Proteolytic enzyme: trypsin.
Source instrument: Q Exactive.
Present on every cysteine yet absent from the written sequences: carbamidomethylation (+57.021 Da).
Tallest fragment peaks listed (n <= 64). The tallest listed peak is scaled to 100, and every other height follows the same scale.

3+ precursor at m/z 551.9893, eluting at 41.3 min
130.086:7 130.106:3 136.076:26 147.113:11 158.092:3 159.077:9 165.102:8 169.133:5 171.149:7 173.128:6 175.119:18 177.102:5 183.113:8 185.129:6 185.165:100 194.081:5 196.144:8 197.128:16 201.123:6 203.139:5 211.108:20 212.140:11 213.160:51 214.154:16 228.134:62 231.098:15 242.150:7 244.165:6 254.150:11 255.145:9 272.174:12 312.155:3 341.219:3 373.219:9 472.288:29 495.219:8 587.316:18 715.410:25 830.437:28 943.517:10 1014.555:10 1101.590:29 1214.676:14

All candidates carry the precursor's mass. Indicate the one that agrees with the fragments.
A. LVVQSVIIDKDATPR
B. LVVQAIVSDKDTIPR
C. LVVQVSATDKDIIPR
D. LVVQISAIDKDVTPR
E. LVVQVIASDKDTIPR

Answer: D

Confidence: firm, 99%
Fragment ions: y1 (175.119), y2 (272.174), y3 (373.219), y4 (472.288), y5 (587.316), y6 (715.410), y7 (830.437), y8 (943.517), y9 (1014.555), y10 (1101.590), y11 (1214.676), b2 (213.160), y1-NH3 (158.092), y2-NH3 (255.145), y4-NH3++ (228.134), a2 (185.165), int. SA (159.077), int. IS-CO (173.128), int. IS-H2O (183.113), int. AI (185.129), int. IS (201.123), int. QI-CO (214.154), int. QI (242.150), int. VQI (341.219)